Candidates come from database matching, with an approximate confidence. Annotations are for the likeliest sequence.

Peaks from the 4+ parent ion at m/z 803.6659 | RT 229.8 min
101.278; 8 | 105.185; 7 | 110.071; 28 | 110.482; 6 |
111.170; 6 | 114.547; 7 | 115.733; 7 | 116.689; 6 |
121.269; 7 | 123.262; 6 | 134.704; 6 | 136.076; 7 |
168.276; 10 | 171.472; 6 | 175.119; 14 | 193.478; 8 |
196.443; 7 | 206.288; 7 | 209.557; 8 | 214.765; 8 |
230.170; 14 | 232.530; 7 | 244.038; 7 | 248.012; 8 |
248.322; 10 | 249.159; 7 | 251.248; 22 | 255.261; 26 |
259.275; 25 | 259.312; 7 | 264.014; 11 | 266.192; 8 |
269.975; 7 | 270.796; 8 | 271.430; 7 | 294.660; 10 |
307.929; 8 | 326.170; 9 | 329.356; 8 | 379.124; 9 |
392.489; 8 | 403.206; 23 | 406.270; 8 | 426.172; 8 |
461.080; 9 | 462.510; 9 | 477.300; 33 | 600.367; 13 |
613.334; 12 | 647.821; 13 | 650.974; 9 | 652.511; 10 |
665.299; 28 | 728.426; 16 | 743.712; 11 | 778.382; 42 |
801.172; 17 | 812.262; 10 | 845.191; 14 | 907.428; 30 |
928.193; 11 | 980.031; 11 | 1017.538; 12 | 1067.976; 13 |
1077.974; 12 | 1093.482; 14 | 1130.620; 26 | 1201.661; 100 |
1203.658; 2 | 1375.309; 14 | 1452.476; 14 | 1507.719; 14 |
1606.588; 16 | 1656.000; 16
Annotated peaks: y1 +R at 175.119 | y3 +NN at 403.206 | y5 +FD at 665.299 | y6 +L at 778.382 | y7 +E at 907.428 | y9 +DA at 1093.482 | b3 +(tmt)-LAW at 600.367 | b4 +Q at 728.426 | b7 +MSA at 1017.538 | b8 +L at 1130.620 | b9 +A at 1201.661 | internal-PLD at 326.170 | Imm-H at 110.071 | tag ion at 230.170
ID: (tmt)-LAWQMSALAHPLDIAVATDAELFDNNR (fairly high, 90%)
Molecular formula: C140[13C]4H224N37[15N]O43S | Precursor error: +0.3 ppm | Bond coverage: 11 of 26 | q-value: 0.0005 | Protein match: Mitochondria-eating protein (MGAL_10B062351, A0A8B6E895) | Species: Mytilus galloprovincialis | Observed mass: 3210.634 Da

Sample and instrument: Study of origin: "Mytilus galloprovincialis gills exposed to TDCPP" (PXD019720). Sample origin: Mytilus galloprovincialis. Experimental condition: run type: fraction series; material: gills; mixed conditions: control, solvent control (acetone) and TDCPP 10 µg/L at 7 and 28 days; extract: high pH reversed-phase peptide fraction; fraction: fraction 8. Digestion enzyme: trypsin. Spectrometer: LTQ Orbitrap Elite.